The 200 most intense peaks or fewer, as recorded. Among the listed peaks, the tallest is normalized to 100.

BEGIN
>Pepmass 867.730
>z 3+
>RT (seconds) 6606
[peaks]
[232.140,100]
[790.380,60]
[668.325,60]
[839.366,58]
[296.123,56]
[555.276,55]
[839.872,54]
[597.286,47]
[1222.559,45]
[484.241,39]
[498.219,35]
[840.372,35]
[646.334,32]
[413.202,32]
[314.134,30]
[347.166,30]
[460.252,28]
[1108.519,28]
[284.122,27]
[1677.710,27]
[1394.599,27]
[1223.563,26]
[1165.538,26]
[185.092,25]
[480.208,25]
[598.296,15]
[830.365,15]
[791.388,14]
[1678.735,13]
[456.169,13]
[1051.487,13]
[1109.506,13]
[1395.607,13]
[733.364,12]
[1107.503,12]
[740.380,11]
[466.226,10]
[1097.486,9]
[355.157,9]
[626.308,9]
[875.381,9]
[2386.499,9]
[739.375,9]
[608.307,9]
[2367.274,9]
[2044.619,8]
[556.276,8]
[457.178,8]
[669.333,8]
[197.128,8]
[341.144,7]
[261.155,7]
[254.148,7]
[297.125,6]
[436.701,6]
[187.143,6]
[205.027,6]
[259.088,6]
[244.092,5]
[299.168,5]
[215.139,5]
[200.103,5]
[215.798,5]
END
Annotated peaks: y(2) = 232.140, y(7) = 790.380, y(18)^2+ = 839.366, int. PSE-18 = 296.123, int. PSEVAA = 555.276, y(18)^2+ iso1 = 839.872, y(13) = 1222.559, int. PSEVA = 484.241, y(18)^2+ iso2 = 840.372, y(5) = 646.334, int. PSEV = 413.202, int. PSE = 314.134, y(3) = 347.166, y(4) = 460.252, y(11) = 1108.519, int. PGE = 284.122, y(18) = 1677.710, y(15) = 1394.599, y(13) iso1 = 1223.563, y(12) = 1165.538, int. PS = 185.092, y(18)-18^2+ = 830.365, y(7) iso1 = 791.388, int. PGEGD = 456.169, y(10) = 1051.487, y(15) iso1 = 1395.607, y(6) = 733.364, y(24)-18^2+ = 1107.503, int. PSEVAA iso1 = 556.276, int. PGEG = 341.144, int. PSE-18 iso1 = 297.125, int. GEG = 244.092
Suggested sequence: [Carbamyl]-AAPSEVAAIAPGEGDGGGGGFGSWLDGR
Certainty: very likely
Matched intensity: 71%
Backbone bonds with an ion: 12 of 27
Source protein: Coiled-coil domain-containing protein 43 (CCDC43, Q96MW1)
Precursor neutral mass: 2600.168 Da
Order not shown by the fragments: A1-A10, P11-E13, G14-D15, G19-F21, G27-R28

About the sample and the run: Sample: Homo sapiens. Recorded for this sample: material: cultured cells; fraction: HILIC fraction 14. Proteins were subjected to digestion with trypsin. Which fragmentation method? HCD.